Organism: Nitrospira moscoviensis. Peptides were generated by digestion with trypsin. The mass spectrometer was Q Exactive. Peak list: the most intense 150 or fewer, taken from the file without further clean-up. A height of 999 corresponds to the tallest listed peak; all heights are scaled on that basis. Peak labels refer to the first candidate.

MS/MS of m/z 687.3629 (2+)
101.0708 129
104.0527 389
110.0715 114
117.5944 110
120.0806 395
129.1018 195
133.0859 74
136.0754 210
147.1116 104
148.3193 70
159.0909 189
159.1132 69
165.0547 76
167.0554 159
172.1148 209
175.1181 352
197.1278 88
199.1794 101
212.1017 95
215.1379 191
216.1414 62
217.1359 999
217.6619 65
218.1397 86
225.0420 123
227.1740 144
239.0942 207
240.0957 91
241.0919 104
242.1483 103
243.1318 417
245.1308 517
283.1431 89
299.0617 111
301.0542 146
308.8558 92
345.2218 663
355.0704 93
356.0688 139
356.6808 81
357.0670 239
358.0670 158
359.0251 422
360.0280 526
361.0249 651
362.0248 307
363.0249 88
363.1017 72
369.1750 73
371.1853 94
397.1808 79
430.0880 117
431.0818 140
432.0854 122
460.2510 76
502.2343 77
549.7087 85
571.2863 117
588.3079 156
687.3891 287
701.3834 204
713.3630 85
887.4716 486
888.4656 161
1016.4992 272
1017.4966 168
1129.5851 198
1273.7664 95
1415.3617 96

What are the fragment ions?
175.1181 is y1, 345.2218 is y3, 460.2510 is y4, 588.3079 is y5, 701.3834 is y6, 887.4716 is y7, 1016.4992 is y8, 1129.5851 is y9, 245.1308 is b2, 571.2863 is y5-NH3, 217.1359 is a2, 101.0708 is imm. Q, 104.0527 is imm. M, 159.0909 is imm. W, 218.1397 is a2 M+1, 1017.4966 is y8 M+1

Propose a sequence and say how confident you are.
MLLEWLQDGIR (99%)

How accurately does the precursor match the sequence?
theoretical_mz=687.3659; error=-4.4 ppm.